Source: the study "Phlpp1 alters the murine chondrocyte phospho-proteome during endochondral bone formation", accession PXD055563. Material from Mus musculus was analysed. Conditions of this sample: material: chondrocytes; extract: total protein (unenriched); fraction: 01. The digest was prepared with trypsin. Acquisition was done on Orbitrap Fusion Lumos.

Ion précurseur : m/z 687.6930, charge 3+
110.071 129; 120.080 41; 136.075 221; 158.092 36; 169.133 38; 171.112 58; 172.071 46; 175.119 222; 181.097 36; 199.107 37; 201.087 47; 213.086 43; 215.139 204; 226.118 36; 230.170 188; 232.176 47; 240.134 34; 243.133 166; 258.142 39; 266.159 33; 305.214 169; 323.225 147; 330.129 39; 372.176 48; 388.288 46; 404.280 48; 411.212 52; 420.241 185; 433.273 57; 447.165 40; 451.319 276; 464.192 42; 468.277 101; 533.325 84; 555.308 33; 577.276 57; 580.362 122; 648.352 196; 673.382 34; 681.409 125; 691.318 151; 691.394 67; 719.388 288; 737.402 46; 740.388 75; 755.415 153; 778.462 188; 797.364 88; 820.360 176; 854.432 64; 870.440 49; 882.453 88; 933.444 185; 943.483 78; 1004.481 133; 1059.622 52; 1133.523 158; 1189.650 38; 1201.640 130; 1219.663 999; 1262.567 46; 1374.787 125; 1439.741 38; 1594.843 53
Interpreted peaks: [(136.075, "imm Y"), (305.214, "intact tag"), (420.241, "b1"), (451.319, "y1"), (533.325, "b2"), (580.362, "y2"), (648.352, "b3"), (681.409, "y3"), (691.394, "a4"), (719.388, "b4"), (778.462, "y4"), (882.453, "b5")]
Peptide candidates: {"(+304.21)-DIN(+0.98)AYNGETPTEK(+304.21)": 0.99}
Mods: a TMTpro tag on the N-terminus, deamidation on N3 and a TMTpro tag on K13 | Theoretical neutral mass: 2060.0559 Da | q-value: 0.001 | From protein: Peroxiredoxin-6 (Prdx6, O08709) | Protein positions: 85-97 | Protein's organism: Mus musculus | Order not shown by the fragments: N6-T9